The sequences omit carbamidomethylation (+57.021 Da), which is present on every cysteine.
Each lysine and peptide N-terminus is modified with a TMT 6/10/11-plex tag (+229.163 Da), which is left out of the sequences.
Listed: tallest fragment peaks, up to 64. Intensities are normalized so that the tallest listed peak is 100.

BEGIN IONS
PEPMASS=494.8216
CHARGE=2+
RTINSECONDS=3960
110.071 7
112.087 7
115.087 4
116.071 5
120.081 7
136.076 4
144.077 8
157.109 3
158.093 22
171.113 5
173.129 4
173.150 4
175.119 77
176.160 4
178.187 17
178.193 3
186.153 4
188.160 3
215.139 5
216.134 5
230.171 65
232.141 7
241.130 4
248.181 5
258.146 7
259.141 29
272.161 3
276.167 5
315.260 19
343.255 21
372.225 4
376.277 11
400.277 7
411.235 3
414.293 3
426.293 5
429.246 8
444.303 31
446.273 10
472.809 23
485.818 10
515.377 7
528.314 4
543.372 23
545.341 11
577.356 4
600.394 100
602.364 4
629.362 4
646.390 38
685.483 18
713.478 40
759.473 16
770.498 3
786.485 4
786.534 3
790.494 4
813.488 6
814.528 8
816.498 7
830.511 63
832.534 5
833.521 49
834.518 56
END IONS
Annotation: 175.12 (y1 +R); 276.17 (y2 +T); 446.27 (y4 +GL); 545.34 (y5 +V); 646.39 (y6 +T); 343.26 (b1 +L); 444.30 (b2 +T); 543.37 (b3 +V); 600.39 (b4 +G); 713.48 (b5 +L); 814.53 (b6 +T); 157.11 (y1-H2O); 158.09 (y1-NH3); 259.14 (y2-NH3); 372.23 (y3-NH3); 429.25 (y4-NH3); 528.31 (y5-NH3); 629.36 (y6-NH3); 426.29 (b2-H2O); 315.26 (a1); 515.38 (a3); 685.48 (a5); 786.53 (a6); 485.82 (p-H2O^2+); 171.11 (int. GL); 215.14 (int. LT); 258.15 (int. TVG); 272.16 (int. GLT); 112.09 (imm. R-NH3); 230.17 (intact tag)
Top hit: LTVGLTR
How sure: 0.99
Mods: only the fixed ones | Molecular formula: C41[13C]4H82N11[15N]O12 | Calculated monoisotopic mass: 987.6280 Da | Precursor mass error: +0.7 ppm | Explained intensity: 62% | Cleavages seen: 6 of 6 | Protein's organism: Homo sapiens | Precursor neutral mass: 987.629 Da | Order not shown by the fragments: none

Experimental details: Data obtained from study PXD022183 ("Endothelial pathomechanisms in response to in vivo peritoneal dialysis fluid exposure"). Sample organism: Homo sapiens. The digesting enzyme was trypsin. The instrument in this experiment was Q Exactive; ions were fragmented by HCD.